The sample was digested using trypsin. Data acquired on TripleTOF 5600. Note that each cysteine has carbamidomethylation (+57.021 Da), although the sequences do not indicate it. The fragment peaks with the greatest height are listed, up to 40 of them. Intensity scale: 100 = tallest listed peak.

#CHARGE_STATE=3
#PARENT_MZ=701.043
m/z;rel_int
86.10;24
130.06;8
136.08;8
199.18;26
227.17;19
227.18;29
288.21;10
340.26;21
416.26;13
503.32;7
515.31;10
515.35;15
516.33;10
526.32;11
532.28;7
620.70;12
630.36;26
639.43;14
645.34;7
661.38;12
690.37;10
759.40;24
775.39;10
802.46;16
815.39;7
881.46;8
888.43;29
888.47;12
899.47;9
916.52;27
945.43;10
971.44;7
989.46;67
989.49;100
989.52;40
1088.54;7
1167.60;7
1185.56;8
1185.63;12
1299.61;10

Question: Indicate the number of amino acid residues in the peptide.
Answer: 17 amino acid residues.

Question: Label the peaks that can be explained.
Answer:
- 416.26: y(3)
- 630.36: y(5)
- 759.40: y(6)
- 888.43: y(7)
- 989.49: y(8)
- 1088.54: y(9)
- 1185.63: y(10)
- 881.46: y(14)^2+
- 227.17: b(2)
- 340.26: b(3)
- 639.43: b(5)
- 916.52: b(7)
- 1167.60: y(10)-H2O
- 199.18: a(2)
- 86.10: L/I immonium
- 136.08: Y immonium

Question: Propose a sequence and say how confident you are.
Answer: LILLWYNPVTEEDVQLR
Certainty: high, 99%